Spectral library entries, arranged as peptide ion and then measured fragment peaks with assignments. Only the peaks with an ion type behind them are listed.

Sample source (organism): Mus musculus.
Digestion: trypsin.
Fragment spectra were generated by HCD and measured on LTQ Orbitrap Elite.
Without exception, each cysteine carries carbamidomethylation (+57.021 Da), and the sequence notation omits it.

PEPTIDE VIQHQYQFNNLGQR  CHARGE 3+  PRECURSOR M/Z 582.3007
175.119 23 y1
185.164 43 a2
213.160 21 b2
360.199 100 y3
449.231 13 b7^2
473.283 28 y4
571.282 11 b9-NH3^2
576.625 22 precursor-NH3^3
576.959 28 precursor-NH3^3 13C
587.326 47 y5
588.318 12 b5-H2O
606.336 23 b5
636.812 15 b10^2
684.336 15 y6-NH3
701.370 55 y6
758.362 38 y12-NH3^2
769.395 27 b6
831.411 22 y7-NH3
848.437 49 y7
897.455 42 b7
ID confidence: confident, 99%

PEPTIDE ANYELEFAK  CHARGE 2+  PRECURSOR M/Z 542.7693
120.080 14 imm F
129.102 48 y1-H2O
136.075 16 imm Y
147.113 7 y1
169.060 14 b2-NH3
186.087 23 b2
201.123 100 y2-NH3
218.149 4 y2
349.153 5 b3
365.220 8 y3
450.226 6 y7^2
494.259 10 y4
607.345 29 y5
736.388 18 y6
899.448 25 y7
ID confidence: confident, 99%

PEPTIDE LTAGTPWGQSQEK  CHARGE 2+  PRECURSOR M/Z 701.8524
129.102 9 y1-H2O
147.113 6 y1
187.143 12 a2
197.128 13 b2-H2O
215.139 13 b2
230.114 5 internal-TAG
268.165 10 b3-H2O
325.187 7 b4-H2O
331.163 5 internal-TAGT
343.198 18 b4
416.251 7 a5
426.235 27 b5-H2O
444.246 12 b5
480.232 26 y8^2
491.242 7 y4
521.751 8 y9-H2O^2
550.759 4 y10-NH3^2
585.782 14 y11-H2O^2
594.787 5 y11^2
636.298 6 y12-H2O^2
676.324 14 y6
692.849 37 precursor-H2O^2
862.418 6 y7
959.455 100 y8
1117.530 11 y10
1188.564 11 y11
ID confidence: confident, 99%

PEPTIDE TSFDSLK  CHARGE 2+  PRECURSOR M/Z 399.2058
86.096 32 imm L/I
120.080 58 imm F
129.102 32 y1-H2O
130.086 11 y1-NH3
147.113 29 y1
161.092 82 a2
171.076 7 b2-H2O
173.128 54 internal-SL-CO
189.087 49 b2
201.123 15 internal-SL
260.197 12 y2
332.124 7 internal-SFD-H2O
347.229 26 y3
350.134 17 internal-SFD
444.247 14 y4-H2O
462.257 34 y4
609.324 100 y5
696.356 59 y6
ID confidence: confident, 99%